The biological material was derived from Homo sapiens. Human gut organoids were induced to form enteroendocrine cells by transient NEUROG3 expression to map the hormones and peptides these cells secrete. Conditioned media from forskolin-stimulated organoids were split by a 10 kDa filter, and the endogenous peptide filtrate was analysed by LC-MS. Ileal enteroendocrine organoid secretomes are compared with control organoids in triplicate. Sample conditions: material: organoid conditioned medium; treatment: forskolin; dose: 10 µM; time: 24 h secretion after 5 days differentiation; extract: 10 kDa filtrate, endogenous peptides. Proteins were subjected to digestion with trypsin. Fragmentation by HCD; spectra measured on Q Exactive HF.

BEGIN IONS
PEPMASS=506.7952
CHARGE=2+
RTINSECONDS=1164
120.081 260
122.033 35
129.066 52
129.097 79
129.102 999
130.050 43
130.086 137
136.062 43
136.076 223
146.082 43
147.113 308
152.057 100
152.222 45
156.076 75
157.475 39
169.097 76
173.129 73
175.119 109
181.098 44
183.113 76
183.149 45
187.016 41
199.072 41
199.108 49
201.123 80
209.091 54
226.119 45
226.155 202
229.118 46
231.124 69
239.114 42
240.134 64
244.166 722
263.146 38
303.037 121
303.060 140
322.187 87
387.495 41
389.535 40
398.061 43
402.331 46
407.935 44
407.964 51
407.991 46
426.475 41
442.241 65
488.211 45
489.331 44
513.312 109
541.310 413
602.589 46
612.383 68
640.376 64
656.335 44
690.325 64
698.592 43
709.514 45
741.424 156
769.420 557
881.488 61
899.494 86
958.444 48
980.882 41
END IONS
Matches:
1. IDGRVVEPK (high)
Modified residues: none; Elemental formula: C44H77N13O14; Monoisotopic mass: 1011.5713 Da; Mass error: +4.5 ppm; Share of listed intensity explained: 57%; Bonds covered: 7 of 8; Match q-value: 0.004; Protein: Heterogeneous nuclear ribonucleoproteins A2/B1 (HNRNPA2B1, P22626); Protein positions: 86-94; Organism: Homo sapiens; Precursor neutral mass: 1011.576 Da; Termini: one end was not made by the enzyme; Order not fixed by the main ion series: G3-R4
Annotated peaks: y1-H2O+ 129.102, y1-NH3+ 130.086, y1+ 147.113, a2+ 201.123, y2-H2O+ 226.155, b2+ 229.118, y2+ 244.166, b4+ 442.241, a5+ 513.312, b5+ 541.310, a6+ 612.383, b6+ 640.376, a7+ 741.424, b7+ 769.420, y8-H2O+ 881.488, y8+ 899.494